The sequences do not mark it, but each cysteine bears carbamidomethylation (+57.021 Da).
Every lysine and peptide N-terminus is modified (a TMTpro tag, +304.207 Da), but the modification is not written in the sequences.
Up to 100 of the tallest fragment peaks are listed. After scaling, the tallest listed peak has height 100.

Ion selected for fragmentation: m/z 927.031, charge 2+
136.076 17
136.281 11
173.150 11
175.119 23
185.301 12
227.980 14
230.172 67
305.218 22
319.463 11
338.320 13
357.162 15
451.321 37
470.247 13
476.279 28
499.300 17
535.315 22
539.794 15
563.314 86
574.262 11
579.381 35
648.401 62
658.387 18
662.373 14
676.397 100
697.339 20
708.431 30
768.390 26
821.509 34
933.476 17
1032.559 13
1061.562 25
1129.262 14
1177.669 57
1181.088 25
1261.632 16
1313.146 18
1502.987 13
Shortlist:
1) GNSLPCVLEQK 0.99
Molecular formula: C68[13C]14H139N17[15N]4O24S | Calculated monoisotopic mass: 1852.0374 Da | Explained intensity: 60% | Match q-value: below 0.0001 | Protein match: Dematin (Dmtn, Q9WV69) | Precursor neutral mass: 1852.047 Da | Order taken from the database: G1-N2, P5-C6
Peaks accounted for:
305.218: cleaved tag
357.162: internal PCV
451.321: y1+
470.247: internal LPCV
476.279: b2+
535.315: a3+
563.314: b3+
579.381: y2+
648.401: a4+
658.387: b4-H2O+
676.397: b4+
708.431: y3+
821.509: y4+
933.476: b6+
1032.559: b7+
1177.669: y7+

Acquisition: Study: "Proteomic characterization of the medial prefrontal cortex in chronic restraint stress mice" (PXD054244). Sample: Mus musculus. Conditions of this sample: material: medial prefrontal cortex. Proteins were cut into peptides with trypsin. The data come from Orbitrap Fusion Lumos.